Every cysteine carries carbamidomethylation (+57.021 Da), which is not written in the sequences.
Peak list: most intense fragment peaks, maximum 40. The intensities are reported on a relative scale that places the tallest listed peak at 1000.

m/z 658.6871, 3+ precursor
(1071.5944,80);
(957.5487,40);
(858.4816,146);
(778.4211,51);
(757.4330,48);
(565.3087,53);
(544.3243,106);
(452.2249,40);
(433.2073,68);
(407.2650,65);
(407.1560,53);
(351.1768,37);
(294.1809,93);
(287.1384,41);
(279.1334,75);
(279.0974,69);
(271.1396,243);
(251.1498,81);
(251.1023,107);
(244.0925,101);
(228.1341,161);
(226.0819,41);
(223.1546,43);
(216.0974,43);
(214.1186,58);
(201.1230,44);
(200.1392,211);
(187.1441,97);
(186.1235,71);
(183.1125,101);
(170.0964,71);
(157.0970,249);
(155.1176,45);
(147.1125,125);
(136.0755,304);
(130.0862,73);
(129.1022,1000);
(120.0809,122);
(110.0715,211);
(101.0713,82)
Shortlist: {"GVNLQDYLNVTNVHLFK": 0.99}
Precursor error: +1.2 ppm; Matched intensity: 89%; Bonds covered: 10 of 16; Protein: Coagulation factor XIII A chain (F13A1, F6UZI2); Residues: 39-55; Organism: Equus caballus
Marked peaks:
(1071.5944,80) [y9];
(957.5487,40) [y8];
(858.4816,146) [y7];
(778.4211,51) [unknown];
(757.4330,48) [y6];
(565.3087,53) [unknown];
(544.3243,106) [y4];
(452.2249,40) [internal TNVH];
(433.2073,68) [unknown];
(407.2650,65) [y3];
(407.1560,53) [internal QDY];
(351.1768,37) [internal NVH];
(294.1809,93) [y2];
(287.1384,41) [unknown];
(279.1334,75) [unknown];
(279.0974,69) [internal DY];
(271.1396,243) [b3];
(251.1498,81) [internal HL];
(251.1023,107) [internal DY-CO];
(244.0925,101) [internal QD];
(228.1341,161) [internal NL];
(226.0819,41) [unknown];
(223.1546,43) [internal HL-CO];
(216.0974,43) [internal TN];
(214.1186,58) [internal VN];
(201.1230,44) [internal VT];
(200.1392,211) [internal NL-CO];
(187.1441,97) [unknown];
(186.1235,71) [internal VN-CO];
(183.1125,101) [internal VT-H2O];
(170.0964,71) [unknown];
(157.0970,249) [b2];
(155.1176,45) [unknown];
(147.1125,125) [y1];
(136.0755,304) [imm. Y];
(130.0862,73) [y1-NH3];
(129.1022,1000) [a2];
(120.0809,122) [imm. F];
(110.0715,211) [imm. H];
(101.0713,82) [imm. Q]

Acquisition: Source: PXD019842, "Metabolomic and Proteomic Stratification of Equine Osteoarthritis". Sample from Equus caballus. Synovial fluid treated with hyaluronidase and filtered; native or ProteoMiner-depleted; trypsin (plus Lys-C for depleted) digestion; nanoLC Q Exactive, 60, 90 or 120 min gradients. The sample: material: synovial fluid; extract: ProteoMiner depleted. Digested with trypsin. The mass spectrometer used for acquisition was Q Exactive.